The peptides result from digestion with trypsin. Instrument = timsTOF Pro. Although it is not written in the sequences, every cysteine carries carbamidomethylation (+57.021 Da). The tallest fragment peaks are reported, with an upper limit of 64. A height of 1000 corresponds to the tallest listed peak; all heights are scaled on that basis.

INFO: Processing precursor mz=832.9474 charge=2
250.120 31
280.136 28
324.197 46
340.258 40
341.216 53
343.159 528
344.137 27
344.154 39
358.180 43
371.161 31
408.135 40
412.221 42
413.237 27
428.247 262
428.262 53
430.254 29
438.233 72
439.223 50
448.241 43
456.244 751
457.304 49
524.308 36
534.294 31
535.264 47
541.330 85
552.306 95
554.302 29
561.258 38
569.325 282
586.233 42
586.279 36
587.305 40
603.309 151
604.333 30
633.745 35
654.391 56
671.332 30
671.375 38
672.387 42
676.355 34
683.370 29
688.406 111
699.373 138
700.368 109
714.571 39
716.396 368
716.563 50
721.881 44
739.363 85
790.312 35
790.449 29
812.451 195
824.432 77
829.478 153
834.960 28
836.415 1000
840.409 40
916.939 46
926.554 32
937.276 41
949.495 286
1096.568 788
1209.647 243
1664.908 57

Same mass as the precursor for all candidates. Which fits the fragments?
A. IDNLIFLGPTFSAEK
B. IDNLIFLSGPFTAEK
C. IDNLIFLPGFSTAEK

Answer: C

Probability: 99%
Annotation:
  836.415 y_8+
  1096.568 y_10+
  456.244 b_4+
  343.159 b_3+
  716.396 b_6+
  949.495 y_9+
  569.325 b_5+
  428.247 a_4+
  1209.647 y_11+
  812.451 b_7-NH3+
  829.478 b_7+
  699.373 b_6-NH3+
  552.306 b_5-NH3+
  541.330 a_5+
  739.363 y_7+
  824.432 precursor-NH3++
  438.233 b_4-H2O+
  341.216 NLI internal
  439.223 b_4-NH3+
  535.264 y_5+
  448.241 y_4+